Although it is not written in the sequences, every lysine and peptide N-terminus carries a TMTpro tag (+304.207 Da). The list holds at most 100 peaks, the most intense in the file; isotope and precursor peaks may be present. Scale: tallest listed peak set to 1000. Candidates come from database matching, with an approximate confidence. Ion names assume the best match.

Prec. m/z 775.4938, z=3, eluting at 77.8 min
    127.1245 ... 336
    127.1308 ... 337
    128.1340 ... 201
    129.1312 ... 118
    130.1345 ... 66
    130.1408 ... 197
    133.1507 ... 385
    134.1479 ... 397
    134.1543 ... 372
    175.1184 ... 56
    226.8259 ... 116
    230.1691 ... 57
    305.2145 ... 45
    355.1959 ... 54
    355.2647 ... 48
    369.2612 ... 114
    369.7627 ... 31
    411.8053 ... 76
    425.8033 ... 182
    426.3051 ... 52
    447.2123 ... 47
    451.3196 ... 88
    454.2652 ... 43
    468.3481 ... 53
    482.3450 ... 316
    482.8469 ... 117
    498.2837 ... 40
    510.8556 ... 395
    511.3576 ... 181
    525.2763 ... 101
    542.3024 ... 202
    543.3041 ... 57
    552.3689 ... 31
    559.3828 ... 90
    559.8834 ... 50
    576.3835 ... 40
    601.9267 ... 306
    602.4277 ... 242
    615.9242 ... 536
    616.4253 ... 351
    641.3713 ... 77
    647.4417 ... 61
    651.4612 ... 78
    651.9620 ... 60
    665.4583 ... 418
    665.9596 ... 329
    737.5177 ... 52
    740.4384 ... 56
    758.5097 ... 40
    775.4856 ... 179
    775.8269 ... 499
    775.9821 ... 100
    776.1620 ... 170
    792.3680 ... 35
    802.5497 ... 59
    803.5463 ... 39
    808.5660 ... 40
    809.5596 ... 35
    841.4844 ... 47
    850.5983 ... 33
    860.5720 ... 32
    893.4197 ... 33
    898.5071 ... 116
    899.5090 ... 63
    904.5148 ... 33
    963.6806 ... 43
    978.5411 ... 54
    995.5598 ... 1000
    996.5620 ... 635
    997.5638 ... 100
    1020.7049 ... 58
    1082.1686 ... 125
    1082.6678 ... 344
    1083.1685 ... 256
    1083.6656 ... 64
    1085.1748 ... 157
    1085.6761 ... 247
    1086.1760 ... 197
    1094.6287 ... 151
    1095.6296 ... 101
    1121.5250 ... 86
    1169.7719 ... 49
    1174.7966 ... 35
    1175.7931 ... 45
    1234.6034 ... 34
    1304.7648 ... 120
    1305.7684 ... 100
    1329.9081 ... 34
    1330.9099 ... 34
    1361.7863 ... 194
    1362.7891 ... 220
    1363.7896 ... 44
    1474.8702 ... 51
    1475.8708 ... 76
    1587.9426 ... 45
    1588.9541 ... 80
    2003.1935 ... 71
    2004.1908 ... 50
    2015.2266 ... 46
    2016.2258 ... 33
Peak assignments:
- 175.1184: y(1)
- 542.3024: y(5)
- 641.3713: y(6)
- 740.4384: y(7)
- 841.4844: y(8)
- 898.5071: y(9)
- 995.5598: y(10)
- 498.2837: y(10)^2
- 1094.6287: y(11)
- 1304.7648: y(13)
- 1361.7863: y(14)
- 1474.8702: y(15)
- 1587.9426: y(16)
- 737.5177: b(1)
- 369.2612: b(1)^2
- 850.5983: b(2)
- 425.8033: b(2)^2
- 963.6806: b(3)
- 482.3450: b(3)^2
- 1020.7049: b(4)
- 510.8556: b(4)^2
- 559.3828: b(5)^2
- 615.9242: b(6)^2
- 1329.9081: b(7)
- 665.4583: b(7)^2
- 525.2763: y(5)-NH3
- 978.5411: y(10)-NH3
- 355.1959: int VPGT
- 454.2652: int PGTVV
- 305.2145: tag ion
- 127.1245: reporter ion
- 127.1308: reporter ion
- 128.1340: reporter ion
- 129.1312: reporter ion
- 130.1345: reporter ion
- 130.1408: reporter ion
- 133.1507: reporter ion
- 134.1479: reporter ion
- 134.1543: reporter ion
- 369.7627: b(1)^2 M+1
- 426.3051: b(2)^2 M+1
- 482.8469: b(3)^2 M+1
- 511.3576: b(4)^2 M+1
- 543.3041: y(5) M+1
- 559.8834: b(5)^2 M+1
- 616.4253: b(6)^2 M+1
- 665.9596: b(7)^2 M+1
- 899.5090: y(9) M+1
- 996.5620: y(10) M+1
- 997.5638: y(10) M+2
- 1095.6296: y(11) M+1
- 1305.7684: y(13) M+1
- 1330.9099: b(7) M+1
- 1362.7891: y(14) M+1
- 1363.7896: y(14) M+2
- 1475.8708: y(15) M+1
- 1588.9541: y(16) M+1
Top candidate: KLLGPIVPGTVVPNGVR
Confidence in the match: near certain, 99%
Chemical formula: C95[13C]14H188N24[15N]4O26 | Error: -0.2 ppm | Share of listed intensity explained: 69% | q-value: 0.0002 | Order not fixed by the main ion series: P13-V16

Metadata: The peptides result from digestion with trypsin. The experiment used Orbitrap Fusion Lumos as its mass spectrometer.